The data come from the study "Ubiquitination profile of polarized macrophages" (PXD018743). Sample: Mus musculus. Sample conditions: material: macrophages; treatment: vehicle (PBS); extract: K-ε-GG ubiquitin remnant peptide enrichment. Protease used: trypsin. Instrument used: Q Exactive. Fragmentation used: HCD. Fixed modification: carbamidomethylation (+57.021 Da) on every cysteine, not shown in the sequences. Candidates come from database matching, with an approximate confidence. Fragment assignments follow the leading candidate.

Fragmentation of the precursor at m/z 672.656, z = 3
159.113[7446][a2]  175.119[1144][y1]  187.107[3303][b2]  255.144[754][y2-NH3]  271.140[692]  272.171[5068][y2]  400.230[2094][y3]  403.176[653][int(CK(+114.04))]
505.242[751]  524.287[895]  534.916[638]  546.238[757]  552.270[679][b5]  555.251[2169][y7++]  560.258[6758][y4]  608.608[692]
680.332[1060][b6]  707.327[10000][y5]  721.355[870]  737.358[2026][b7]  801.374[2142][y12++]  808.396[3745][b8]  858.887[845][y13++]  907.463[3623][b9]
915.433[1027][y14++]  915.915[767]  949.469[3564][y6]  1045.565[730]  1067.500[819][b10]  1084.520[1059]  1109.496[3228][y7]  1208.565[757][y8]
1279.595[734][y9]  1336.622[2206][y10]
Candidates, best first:
  SVIDHQGAVCK(+114.04)FCQPR (confidence 99%)
Formula: C84H134N28O26S2
Share of listed intensity explained: 89%
Bond coverage: 14 of 15
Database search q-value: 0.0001
From protein: DNA polymerase delta catalytic subunit (Pold1, P52431)
Residues: 1015-1030
Taxon: Mus musculus
Measured neutral mass: 2014.946 Da
Stretches of unproven order: S1-V2